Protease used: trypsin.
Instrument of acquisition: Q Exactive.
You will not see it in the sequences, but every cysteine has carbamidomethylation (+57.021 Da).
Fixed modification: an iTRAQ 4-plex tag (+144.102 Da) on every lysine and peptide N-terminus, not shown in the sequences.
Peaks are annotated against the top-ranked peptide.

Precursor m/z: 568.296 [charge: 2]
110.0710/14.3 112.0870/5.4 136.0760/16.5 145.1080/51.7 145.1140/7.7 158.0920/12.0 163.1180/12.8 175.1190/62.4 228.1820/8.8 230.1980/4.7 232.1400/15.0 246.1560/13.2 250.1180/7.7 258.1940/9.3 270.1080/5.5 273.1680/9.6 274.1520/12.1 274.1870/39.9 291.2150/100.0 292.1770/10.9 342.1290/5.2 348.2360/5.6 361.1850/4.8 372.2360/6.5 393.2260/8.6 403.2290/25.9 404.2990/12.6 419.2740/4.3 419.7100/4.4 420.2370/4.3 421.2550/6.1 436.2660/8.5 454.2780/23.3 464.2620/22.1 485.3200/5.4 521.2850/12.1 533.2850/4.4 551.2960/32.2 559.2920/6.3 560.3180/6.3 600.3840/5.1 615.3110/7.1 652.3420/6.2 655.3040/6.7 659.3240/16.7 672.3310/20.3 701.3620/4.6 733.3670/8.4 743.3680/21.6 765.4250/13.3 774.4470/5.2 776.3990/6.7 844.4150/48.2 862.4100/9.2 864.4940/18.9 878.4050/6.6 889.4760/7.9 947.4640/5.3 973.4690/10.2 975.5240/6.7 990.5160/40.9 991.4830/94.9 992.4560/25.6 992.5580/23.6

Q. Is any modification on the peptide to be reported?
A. No, nothing to report.

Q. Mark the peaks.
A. 175.1190 y1; 274.1870 y2; 403.2290 y3; 615.3110 y5; 672.3310 y6; 743.3680 y7; 844.4150 y8; 292.1770 b1; 393.2260 b2; 464.2620 b3; 521.2850 b4; 733.3670 b6; 862.4100 b7; 158.0920 y1-NH3; 655.3040 y6-NH3; 436.2660 a3; 559.2920 prec-H2O++; 270.1080 int(GPD); 342.1290 int(PDE); 112.0870 imm. R-NH3; 145.1080 intact tag

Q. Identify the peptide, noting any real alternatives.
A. FTAGPDEVR (high, 99%)

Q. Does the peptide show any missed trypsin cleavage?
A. Missed sites: 0.

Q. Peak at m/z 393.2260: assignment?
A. m/z 393.2260 = b2; the first 2 residues (FT), charge 1+.